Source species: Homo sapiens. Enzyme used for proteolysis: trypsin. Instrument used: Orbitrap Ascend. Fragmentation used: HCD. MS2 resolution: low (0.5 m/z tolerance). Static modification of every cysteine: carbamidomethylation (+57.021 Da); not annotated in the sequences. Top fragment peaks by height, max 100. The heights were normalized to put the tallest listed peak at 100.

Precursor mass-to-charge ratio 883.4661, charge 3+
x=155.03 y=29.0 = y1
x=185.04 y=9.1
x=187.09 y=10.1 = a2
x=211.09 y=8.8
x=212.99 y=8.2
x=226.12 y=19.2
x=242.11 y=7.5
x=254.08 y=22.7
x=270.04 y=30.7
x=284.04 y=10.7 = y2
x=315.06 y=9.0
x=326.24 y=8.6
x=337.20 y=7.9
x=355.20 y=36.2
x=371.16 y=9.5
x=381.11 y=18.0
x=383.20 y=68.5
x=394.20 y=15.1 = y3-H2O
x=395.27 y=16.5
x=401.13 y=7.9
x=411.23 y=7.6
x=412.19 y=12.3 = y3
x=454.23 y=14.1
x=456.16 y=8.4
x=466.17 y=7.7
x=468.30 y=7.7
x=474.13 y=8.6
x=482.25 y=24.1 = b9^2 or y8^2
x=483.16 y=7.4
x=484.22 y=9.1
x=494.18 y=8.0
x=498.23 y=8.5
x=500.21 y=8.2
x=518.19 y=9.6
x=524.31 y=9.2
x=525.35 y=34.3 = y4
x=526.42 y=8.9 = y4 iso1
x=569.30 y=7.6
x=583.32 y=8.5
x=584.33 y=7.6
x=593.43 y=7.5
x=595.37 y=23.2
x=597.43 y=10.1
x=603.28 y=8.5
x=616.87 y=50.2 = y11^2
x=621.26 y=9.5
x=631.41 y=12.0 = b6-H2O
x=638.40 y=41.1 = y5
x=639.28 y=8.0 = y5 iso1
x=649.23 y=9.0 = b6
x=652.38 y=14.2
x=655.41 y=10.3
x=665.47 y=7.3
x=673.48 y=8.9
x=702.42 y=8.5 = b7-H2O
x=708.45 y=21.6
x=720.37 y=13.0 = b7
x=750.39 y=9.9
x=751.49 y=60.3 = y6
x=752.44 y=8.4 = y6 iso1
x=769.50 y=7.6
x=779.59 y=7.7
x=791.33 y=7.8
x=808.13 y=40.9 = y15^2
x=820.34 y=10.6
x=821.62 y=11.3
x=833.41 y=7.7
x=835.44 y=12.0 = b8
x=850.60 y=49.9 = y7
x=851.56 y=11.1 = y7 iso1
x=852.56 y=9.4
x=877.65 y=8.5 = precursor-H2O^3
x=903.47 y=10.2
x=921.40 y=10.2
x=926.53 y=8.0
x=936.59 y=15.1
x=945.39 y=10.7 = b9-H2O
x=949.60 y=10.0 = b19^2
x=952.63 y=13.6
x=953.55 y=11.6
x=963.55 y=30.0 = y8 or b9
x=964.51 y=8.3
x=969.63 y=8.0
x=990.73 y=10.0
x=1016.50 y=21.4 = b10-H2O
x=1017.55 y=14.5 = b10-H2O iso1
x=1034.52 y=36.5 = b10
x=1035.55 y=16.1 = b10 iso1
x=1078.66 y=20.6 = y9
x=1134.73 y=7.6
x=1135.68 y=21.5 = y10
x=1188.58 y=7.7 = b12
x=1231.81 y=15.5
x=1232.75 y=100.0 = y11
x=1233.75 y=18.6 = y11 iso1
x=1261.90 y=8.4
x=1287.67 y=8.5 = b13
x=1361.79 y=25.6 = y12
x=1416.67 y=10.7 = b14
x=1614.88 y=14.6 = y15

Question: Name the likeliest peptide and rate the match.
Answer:
1. ITFTGEADQAPGVEPGDIVLLLQEK[+8.0142] - almost certain

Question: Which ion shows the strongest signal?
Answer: m/z 1232.75: y11, the last 11 residues (PGDIVLLLQEK), charge 1+.

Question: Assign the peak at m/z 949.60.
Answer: m/z 949.60 is labelled b19^2, which refers to the first 19 residues (ITFTGEADQAPGVEPGDIV), charge 2+.

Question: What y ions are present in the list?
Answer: y1, y2, y3, y4, y5, y6, y7, y9, y10, y11, y12 and y15.